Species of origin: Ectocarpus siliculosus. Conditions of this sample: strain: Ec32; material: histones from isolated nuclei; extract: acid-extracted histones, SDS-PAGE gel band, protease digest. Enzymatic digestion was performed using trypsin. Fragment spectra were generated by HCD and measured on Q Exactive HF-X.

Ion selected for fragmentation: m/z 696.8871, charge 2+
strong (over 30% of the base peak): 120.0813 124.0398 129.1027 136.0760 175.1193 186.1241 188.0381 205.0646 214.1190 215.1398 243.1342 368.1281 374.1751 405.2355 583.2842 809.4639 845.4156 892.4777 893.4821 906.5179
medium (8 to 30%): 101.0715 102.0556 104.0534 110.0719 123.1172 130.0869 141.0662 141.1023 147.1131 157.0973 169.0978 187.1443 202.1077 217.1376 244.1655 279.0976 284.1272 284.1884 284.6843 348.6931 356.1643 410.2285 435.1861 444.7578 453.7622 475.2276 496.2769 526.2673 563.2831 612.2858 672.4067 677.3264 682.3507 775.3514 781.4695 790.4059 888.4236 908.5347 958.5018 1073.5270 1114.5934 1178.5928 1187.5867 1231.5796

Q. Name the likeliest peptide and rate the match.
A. EIMIPHGLVIDR [99%]

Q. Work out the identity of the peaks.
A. a1+ at 102.0556; imm M at 104.0534; imm H at 110.0719; y1+ at 175.1193; a2+ at 215.1398; b2+ at 243.1342; b3-H2O+ at 356.1643; b3+ at 374.1751; y7++ at 405.2355; y8-H2O++ at 444.7578; y8++ at 453.7622; y6+ at 672.4067; y7+ at 809.4639; y8+ at 906.5179
Further peaks fit a co-eluting peptide: NVAGM(ox)IINWTEK (2+), giving y1+ at 147.1131; b2+ at 214.1190; y4+ at 563.2831; y5+ at 677.3264; y6+ at 790.4059; y10+ at 1178.5928